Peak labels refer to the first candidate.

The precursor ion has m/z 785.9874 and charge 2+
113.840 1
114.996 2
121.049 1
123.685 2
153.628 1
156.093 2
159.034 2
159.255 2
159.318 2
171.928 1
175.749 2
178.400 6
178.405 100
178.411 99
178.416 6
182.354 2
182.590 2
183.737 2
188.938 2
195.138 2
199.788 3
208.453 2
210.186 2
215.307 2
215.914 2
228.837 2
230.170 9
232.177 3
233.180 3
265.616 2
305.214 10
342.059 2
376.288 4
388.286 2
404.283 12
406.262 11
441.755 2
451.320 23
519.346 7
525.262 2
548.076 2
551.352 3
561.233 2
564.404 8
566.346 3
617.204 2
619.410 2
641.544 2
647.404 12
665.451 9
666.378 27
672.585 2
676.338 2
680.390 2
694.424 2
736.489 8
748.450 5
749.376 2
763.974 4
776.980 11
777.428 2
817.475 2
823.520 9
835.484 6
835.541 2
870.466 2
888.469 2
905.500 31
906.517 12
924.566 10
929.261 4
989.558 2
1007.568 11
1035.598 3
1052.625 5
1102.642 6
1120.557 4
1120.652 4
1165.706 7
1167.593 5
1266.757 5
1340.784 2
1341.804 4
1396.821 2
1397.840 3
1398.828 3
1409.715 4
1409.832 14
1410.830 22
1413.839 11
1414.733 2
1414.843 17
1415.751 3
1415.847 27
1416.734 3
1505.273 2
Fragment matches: 451.320 y1 +K(tmtpro), 564.404 y2 +L, 665.451 y3 +T, 736.489 y4 +A, 823.520 y5 +S, 924.566 y6 +T, 1052.625 y7 +Q, 1165.706 y8 +L, 406.262 b1 +(tmtpro)-T, 519.346 b2 +L, 647.404 b3 +Q, 748.450 b4 +T, 835.484 b5 +S, 906.517 b6 +A, 1007.568 b7 +T, 1120.652 b8 +L, 1035.598 y7-NH3, 817.475 b5-H2O, 989.558 b7-H2O, 1102.642 b8-H2O, 619.410 a3, 776.980 prec-H2O^2, 305.214 whole tag
First choice: (tmtpro)-TLQTSATLK(tmtpro), firm, 99%
Modified residues: a TMTpro tag on the N-terminus and a TMTpro tag on K9
Formula: C57[13C]14H125N13[15N]4O21
Precursor mass error: +1.0 ppm
Bond coverage: 8 of 8
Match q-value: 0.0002
Protein: Sterol regulatory element-binding protein cleavage-activating protein (SCAP, Q12770)
Organism: Homo sapiens
Neutral mass: 1569.960 Da
Order taken from the database: none

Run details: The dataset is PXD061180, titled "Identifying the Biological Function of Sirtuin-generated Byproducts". This sample is of Homo sapiens origin. Recorded for this sample: strain: HCT116; material: cell lysate; extract: soluble fraction after 48-58 °C heat gradient; multiplexed treatments: water control, O-acetyl-ADP-ribose, ADP-ribose, nicotinamide, NAD, AMP (1 mM each). For digestion, trypsin was used. Fragmentation was carried out by HCD, with Orbitrap Fusion Lumos as the instrument.